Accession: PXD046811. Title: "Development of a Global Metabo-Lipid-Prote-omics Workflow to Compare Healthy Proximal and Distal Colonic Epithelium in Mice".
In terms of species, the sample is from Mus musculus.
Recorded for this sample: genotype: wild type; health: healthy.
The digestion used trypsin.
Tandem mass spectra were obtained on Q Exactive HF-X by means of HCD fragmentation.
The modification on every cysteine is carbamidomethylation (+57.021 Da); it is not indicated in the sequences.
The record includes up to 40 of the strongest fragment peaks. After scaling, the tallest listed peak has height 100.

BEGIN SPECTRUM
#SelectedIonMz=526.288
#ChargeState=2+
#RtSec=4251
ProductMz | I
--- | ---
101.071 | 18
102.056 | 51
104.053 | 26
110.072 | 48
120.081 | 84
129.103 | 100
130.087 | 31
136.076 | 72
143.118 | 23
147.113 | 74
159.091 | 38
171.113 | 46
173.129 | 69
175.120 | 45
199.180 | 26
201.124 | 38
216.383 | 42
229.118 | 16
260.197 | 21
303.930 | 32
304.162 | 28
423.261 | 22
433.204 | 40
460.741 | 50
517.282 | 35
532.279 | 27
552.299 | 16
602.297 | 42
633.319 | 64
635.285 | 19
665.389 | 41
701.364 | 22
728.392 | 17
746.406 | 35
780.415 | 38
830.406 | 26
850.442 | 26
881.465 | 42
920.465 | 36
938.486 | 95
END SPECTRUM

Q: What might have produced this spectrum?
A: LGTDLEYLK
Confidence: secure, 99%

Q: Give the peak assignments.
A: y(1) at 147.11 | y(2) at 260.20 | y(3) at 423.26 | y(4) at 552.30 | y(5) at 665.39 | y(6) at 780.42 | y(7) at 881.47 | y(8) at 938.49 | b(2) at 171.11 | y(1)-H2O at 129.10 | y(1)-NH3 at 130.09 | y(8)-H2O at 920.47 | y(8)-H2O++ at 460.74 | a(2) at 143.12 | parent-H2O++ at 517.28 | imm. E at 102.06 | imm. Y at 136.08

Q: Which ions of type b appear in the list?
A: b2.